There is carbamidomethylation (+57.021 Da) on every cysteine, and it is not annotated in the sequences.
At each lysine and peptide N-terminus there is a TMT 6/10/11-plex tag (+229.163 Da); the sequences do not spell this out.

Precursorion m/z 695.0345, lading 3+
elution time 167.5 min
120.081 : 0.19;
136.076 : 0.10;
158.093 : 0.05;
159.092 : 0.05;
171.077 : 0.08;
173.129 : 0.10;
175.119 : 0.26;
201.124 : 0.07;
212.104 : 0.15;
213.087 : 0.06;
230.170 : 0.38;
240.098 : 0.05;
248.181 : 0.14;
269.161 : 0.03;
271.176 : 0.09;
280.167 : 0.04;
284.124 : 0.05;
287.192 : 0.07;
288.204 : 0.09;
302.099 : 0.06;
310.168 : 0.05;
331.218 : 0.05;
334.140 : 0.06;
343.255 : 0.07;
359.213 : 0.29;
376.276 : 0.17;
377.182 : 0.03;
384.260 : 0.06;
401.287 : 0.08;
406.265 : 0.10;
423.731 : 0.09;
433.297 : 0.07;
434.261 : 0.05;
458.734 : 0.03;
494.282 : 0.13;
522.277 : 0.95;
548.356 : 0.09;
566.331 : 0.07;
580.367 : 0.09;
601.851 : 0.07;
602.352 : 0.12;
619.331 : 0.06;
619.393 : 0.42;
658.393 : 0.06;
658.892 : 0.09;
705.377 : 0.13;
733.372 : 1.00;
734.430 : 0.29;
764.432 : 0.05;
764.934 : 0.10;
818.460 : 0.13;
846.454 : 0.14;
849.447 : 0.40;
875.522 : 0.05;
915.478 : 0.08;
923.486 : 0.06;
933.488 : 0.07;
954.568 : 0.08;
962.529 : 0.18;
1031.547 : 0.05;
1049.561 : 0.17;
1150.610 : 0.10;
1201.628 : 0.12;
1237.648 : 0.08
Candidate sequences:
  EYPNLSTSLDDAFLLR (near certain)
Mods: only the fixed ones
Monoisotopic mass: 2082.0836 Da
Share of listed intensity explained: 71%
Cleavages seen: 14 of 15
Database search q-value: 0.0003
Precursor neutral mass: 2082.082 Da
Peak assignments: 733.372: b4 | 522.277: b2 | 619.393: y5 | 849.447: y7 | 230.170: cleaved tag | 359.213: b1 | 175.119: y1 | 120.081: Imm-F | 962.529: y8 | 1049.561: y9 | 212.104: int(PN) | 846.454: b5 | 818.460: a5 | 705.377: a4 | 494.282: a2 | 1150.610: y10 | 136.076: Imm-Y | 173.129: int(LS-CO) | 548.356: y4 | 288.204: y2 | 271.176: y2-NH3 | 915.478: b6-H2O | 401.287: y3 | 1237.648: y11 | 933.488: b6 | 201.124: int(LS) | 384.260: y3-NH3 | 619.331: b3 | 302.099: int(DDA) | 334.140: int(DAF) | 1031.547: y9-H2O | 158.093: y1-NH3 | 331.218: a1

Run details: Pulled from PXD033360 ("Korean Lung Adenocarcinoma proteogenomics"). The sample comes from Homo sapiens. Recorded for this sample: material: lung tissue; clinical group: never-smoker lung adenocarcinoma without EGFR or ALK alteration; extract: tryptic peptides, high-pH reversed-phase fraction, global proteome; fraction: 10. The enzyme used for digestion was trypsin. The measurements used Q Exactive as the mass spectrometer and HCD for fragmentation.